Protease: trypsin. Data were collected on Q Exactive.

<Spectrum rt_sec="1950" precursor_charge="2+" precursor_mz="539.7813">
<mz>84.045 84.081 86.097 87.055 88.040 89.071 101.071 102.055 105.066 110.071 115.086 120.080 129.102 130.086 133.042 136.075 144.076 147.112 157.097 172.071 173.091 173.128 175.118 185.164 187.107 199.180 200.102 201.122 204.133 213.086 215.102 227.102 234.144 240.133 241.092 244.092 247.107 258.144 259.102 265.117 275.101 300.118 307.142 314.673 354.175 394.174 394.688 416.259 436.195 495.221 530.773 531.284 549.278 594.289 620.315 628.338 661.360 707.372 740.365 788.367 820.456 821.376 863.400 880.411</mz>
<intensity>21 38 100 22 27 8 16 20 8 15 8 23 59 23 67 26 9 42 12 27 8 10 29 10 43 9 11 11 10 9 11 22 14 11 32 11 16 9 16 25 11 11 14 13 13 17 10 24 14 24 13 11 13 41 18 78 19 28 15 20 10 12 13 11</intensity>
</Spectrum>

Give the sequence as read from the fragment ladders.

Precursor m/z 539.7813 at 2+ works out to 1077.548 Da neutral mass.

y series from the C-terminal end, starting value H2O + H+ (19.018):
y1 147.112: +128.094 = K
y2 307.142: +160.030 = C(+57.02)
y3 394.174: +87.032 = S
y4 495.221: +101.047 = T
y5 594.289: +99.068 = V
y6 707.372: +113.083 = L/I
y7 820.456: +113.084 = L/I
From the final y ion to the whole peptide (MH+): 258.10 = a mass that would fit E + E

Here is the b series, read from the N-terminus and starting from a proton (1.007):
b2 172.071: +171.064 = tentatively G + N, order unknown
b3 259.102: +87.031 = S

Putting the steps together: [171.064 Da]SLLVTSC[Carbamidomethyl]K. This is not a full sequence. Each L may be isoleucine.

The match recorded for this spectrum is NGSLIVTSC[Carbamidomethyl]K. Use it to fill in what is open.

The gap of 171.064 is NG, calculated 171.064.
Calculated mass 1077.549 Da; observed 1077.548 Da.

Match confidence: 99%
Assignments:
* 84.081 = immonium K-NH3
* 86.097 = immonium L/I
* 87.055 = a1
* 129.102 = y1-H2O
* 130.086 = y1-NH3
* 133.042 = immonium C(cam)
* 144.076 = a2
* 147.112 = y1
* 172.071 = b2
* 240.133 = GSL-H2O internal
* 241.092 = b3-H2O
* 258.144 = GSL internal
* 259.102 = b3
* 307.142 = y2
* 354.175 = b4-H2O
* 394.174 = y3
* 495.221 = y4
* 530.773 = prec-H2O 2+
* 594.289 = y5
* 707.372 = y6
* 820.456 = y7
Probable co-eluting peptide: EYC[Carbamidomethyl]PDIQR/2 at m/z 540.74, with y1 175.118, y3 416.259, y4 531.284, y5 628.338, y6 788.367